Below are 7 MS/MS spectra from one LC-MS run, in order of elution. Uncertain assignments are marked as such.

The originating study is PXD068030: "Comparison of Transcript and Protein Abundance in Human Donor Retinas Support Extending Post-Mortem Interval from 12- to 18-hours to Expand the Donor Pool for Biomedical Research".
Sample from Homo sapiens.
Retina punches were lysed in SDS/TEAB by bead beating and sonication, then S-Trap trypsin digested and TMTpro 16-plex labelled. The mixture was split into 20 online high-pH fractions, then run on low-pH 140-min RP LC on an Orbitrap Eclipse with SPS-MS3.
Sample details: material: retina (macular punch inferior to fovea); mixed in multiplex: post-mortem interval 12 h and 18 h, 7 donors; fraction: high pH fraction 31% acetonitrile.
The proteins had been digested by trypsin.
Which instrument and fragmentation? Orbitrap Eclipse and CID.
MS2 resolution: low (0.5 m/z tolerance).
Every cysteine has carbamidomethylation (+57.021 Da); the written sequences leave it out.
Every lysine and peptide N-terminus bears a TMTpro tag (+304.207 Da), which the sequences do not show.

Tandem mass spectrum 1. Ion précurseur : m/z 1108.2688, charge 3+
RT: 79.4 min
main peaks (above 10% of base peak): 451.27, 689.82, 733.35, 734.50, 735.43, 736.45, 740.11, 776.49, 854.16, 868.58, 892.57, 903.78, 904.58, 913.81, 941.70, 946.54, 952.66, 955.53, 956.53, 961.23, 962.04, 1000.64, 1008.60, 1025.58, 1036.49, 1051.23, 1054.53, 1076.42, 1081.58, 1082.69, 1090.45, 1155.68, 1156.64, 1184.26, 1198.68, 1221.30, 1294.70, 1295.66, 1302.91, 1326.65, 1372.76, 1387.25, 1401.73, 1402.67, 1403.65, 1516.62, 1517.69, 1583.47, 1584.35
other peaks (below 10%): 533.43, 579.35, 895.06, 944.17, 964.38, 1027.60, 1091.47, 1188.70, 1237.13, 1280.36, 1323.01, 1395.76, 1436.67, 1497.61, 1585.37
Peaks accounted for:
* 451.27 = y1
* 579.35 = y2
* 735.43 = y4
* 955.53 = y6
* 1401.73 = y10
* 1516.62 = y11
* 913.81 = y14++
* 1395.76 = y23++
* 533.43 = b2
* 733.35 = b4
* 1497.61 = b11
* 903.78 = b14++
* 961.23 = b15++
* 1294.70 = b21++
* 1323.01 = b22++
* 1372.76 = b23++
* 1436.67 = b24++
* 895.06 = b14-H2O++
* 952.66 = b15-H2O++
* 734.50 = b4 iso1
* 956.53 = y6 iso1
* 1402.67 = y10 iso1
What it could be:
  IDSIPHLN[Deamidated]NSTPLVDPSVYGYGVQK, 35%
  IDSIPHLNN[Deamidated]STPLVDPSVYGYGVQK, 35%
  something unlisted, 30%
The peaks do not settle the modification site.

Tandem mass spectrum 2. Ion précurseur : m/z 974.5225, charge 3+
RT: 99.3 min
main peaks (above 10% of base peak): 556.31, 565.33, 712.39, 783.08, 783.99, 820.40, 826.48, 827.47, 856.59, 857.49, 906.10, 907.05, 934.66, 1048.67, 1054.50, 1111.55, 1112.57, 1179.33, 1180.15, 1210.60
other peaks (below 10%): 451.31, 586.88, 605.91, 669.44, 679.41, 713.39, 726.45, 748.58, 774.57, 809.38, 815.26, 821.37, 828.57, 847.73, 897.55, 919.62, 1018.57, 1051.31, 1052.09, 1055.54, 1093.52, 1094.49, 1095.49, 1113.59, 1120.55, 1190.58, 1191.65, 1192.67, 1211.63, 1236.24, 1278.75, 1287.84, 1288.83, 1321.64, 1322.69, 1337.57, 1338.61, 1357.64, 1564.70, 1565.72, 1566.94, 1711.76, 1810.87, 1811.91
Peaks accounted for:
* 451.31 = y1
* 565.33 = y2
* 712.39 = y3
* 826.48 = y4
* 1054.50 = y6
* 1111.55 = y7
* 556.31 = y7++
* 1210.60 = y8
* 605.91 = y8++
* 1357.64 = y9
* 679.41 = y9++
* 820.40 = b5
* 1018.57 = b7
* 1190.58 = b9
* 1337.57 = b10
* 669.44 = b10++
* 726.45 = b11++
* 1564.70 = b12
* 783.08 = b12++
* 1711.76 = b13
* 856.59 = b13++
* 1810.87 = b14
* 906.10 = b14++
* 934.66 = b15++
* 1048.67 = b17++
* 1179.33 = b19++
* 1236.24 = b20++
* 809.38 = y4-NH3
* 1093.52 = y7-H2O
* 1094.49 = y7-NH3
* 1192.67 = y8-H2O
* 713.39 = y3 iso1
* 821.37 = b5 iso1
* 827.47 = y4 iso1
* 1055.54 = y6 iso1
* 1095.49 = y7-NH3 iso1
* 1112.57 = y7 iso1
* 1191.65 = b9 iso1
* 1211.63 = y8 iso1
* 1338.61 = b10 iso1
* 1565.72 = b12 iso1
* 1811.91 = b14 iso1
What it could be:
  VEGTEPTTAFNLFVGN[Deamidated]LNFNK, 75%
  VEGTEPTTAFNLFVGNLN[Deamidated]FNK, 20%
The peaks do not settle the modification site.

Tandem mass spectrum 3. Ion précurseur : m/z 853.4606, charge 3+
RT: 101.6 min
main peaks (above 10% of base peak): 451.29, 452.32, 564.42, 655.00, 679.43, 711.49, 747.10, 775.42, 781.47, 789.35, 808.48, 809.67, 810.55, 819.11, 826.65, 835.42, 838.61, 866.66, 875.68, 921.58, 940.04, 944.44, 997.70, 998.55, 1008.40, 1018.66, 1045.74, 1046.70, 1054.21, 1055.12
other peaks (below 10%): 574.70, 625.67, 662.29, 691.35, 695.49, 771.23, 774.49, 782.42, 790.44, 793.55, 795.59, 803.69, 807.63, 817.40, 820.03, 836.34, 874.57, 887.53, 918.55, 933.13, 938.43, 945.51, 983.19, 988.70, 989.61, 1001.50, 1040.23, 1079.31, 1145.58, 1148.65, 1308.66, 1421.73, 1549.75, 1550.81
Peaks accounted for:
* 451.29 = y1
* 564.42 = y2
* 679.43 = y3
* 808.48 = y4
* 921.58 = y5
* 625.67 = y8++
* 807.63 = y11++
* 781.47 = b4
* 944.44 = b5
* 1145.58 = b7
* 1308.66 = b8
* 655.00 = b8++
* 1421.73 = b9
* 711.49 = b9++
* 1549.75 = b10
* 775.42 = b10++
* 819.11 = b11++
* 875.68 = b12++
* 940.04 = b13++
* 997.70 = b14++
* 1054.21 = b15++
* 866.66 = b12-H2O++
* 988.70 = b14-H2O++
* 782.42 = b4 iso1
What it could be:
  FESIYSNYLQSIEDIK as its M+1 isotope, 99%
Mods: only the fixed ones
Bonds covered: 11 of 15

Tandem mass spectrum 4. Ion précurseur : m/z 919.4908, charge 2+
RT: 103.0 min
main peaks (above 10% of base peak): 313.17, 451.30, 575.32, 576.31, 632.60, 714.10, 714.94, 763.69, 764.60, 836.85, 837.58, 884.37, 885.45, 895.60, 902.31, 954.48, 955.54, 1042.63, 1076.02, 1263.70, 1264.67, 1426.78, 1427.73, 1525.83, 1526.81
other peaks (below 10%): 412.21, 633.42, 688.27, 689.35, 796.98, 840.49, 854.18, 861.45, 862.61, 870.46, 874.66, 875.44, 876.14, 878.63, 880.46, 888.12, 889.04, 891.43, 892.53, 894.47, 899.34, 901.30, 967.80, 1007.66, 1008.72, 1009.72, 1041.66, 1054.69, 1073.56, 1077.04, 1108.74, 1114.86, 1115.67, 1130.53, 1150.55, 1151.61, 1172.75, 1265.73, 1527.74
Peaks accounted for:
* 313.17 = y2
* 412.21 = y3
* 575.32 = y4
* 688.27 = y5
* 884.37 = y7
* 840.49 = b5
* 954.48 = b6
* 1150.55 = b8
* 1263.70 = b9
* 1426.78 = b10
* 1525.83 = b11
* 1151.61 = b8 iso1
* 1264.67 = b9 iso1
What it could be:
  SATIYNPVIYVFM[Oxidation], 90%
Mods: oxidation on M13
Error: +0.8 ppm
Bonds covered: 6 of 12

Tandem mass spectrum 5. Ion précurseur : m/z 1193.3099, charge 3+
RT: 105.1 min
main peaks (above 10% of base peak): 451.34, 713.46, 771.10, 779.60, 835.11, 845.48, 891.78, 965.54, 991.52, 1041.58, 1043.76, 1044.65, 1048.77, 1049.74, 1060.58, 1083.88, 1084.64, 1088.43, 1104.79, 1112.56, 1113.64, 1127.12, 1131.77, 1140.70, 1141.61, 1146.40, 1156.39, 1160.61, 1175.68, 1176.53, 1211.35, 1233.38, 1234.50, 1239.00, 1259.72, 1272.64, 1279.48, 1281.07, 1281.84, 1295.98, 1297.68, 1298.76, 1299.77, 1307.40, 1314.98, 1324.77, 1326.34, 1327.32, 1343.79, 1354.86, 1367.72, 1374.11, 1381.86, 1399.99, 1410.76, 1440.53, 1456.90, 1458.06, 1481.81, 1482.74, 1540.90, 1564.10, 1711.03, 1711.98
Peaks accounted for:
* 451.34 = y1
* 779.60 = y4
* 965.54 = y6
* 1112.56 = y7
* 1297.68 = y9
* 1410.76 = y10
* 1481.81 = y11
* 845.48 = b6
* 1060.58 = b8
* 713.46 = b11++
* 1540.90 = b12
* 771.10 = b12++
* 835.11 = b13++
* 891.78 = b14++
* 991.52 = b16++
* 1048.77 = b17++
* 1083.88 = b18++
* 1140.70 = b19++
* 1233.38 = b21++
* 1399.99 = b24++
* 1564.10 = b27++
* 1131.77 = b19-H2O++
* 1326.34 = b23-H2O++
* 1113.64 = y7 iso1
* 1298.76 = y9 iso1
* 1482.74 = y11 iso1
What it could be:
  SGLAIVSQHDLDQLQADAINAFGESLQK as its M+1 isotope, 70%
  SGLAIVSQHDLDQLQ[Deamidated]ADAINAFGESLQK, 10%
  SGLAIVSQHDLDQ[Deamidated]LQADAINAFGESLQK, 5%
  something unlisted, 15%

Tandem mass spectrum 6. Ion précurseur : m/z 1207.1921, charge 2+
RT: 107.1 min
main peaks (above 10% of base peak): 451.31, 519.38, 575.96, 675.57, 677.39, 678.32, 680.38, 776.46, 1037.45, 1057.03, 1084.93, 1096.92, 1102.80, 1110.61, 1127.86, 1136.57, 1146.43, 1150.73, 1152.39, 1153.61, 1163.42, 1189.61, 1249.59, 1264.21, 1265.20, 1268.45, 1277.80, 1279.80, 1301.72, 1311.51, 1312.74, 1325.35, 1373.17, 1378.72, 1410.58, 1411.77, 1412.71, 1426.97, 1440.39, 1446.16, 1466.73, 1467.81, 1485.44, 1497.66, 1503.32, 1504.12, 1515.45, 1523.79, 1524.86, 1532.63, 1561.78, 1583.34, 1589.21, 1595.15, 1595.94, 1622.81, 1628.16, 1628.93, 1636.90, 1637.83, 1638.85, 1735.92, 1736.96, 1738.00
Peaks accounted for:
* 451.31 = y1
* 776.46 = y4
* 1735.92 = y13
* 1311.51 = b9
* 1410.58 = b10
* 1523.79 = b11
* 1636.90 = b12
* 677.39 = y3 or b3
* 1524.86 = b11 iso1
What it could be:
  CLVGEFVSDVLLVPEK as its M+1 isotope, 30%
  something unlisted, 70%

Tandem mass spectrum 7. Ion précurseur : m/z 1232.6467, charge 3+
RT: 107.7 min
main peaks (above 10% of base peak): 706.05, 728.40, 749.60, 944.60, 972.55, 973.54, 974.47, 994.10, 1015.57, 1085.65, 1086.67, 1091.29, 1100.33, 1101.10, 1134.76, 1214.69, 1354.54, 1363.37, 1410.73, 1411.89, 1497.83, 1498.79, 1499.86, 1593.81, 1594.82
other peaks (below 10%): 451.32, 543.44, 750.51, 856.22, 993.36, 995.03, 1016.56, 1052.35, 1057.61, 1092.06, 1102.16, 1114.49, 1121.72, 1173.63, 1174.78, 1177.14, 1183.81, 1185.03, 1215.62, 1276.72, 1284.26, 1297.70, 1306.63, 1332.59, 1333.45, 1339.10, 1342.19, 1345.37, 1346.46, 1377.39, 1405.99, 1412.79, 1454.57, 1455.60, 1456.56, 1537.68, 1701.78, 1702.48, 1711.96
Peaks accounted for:
* 451.32 = y1
* 728.40 = y4
* 972.55 = y6
* 1085.65 = y7
* 543.44 = y7++
* 1214.69 = y8
* 1410.73 = y10
* 706.05 = y10++
* 1497.83 = y11
* 749.60 = y11++
* 856.22 = y13++
* 1052.35 = y16++
* 944.60 = b6
* 1015.57 = b7
* 1593.81 = b12
* 1100.33 = b17++
* 1091.29 = b17-H2O++
* 1134.76 = b18-H2O++
* 973.54 = y6 iso1
* 1016.56 = b7 iso1
* 1086.67 = y7 iso1
* 1215.62 = y8 iso1
* 1411.89 = y10 iso1
* 1498.79 = y11 iso1
* 1594.82 = b12 iso1
What it could be:
  VVAELQAGTCFINN[Deamidated]YNVSPVELPFGGYK, 35%
  VVAELQAGTCFINNYN[Deamidated]VSPVELPFGGYK, 30%
  VVAELQAGTCFIN[Deamidated]NYNVSPVELPFGGYK, 25%
The peaks do not settle the modification site.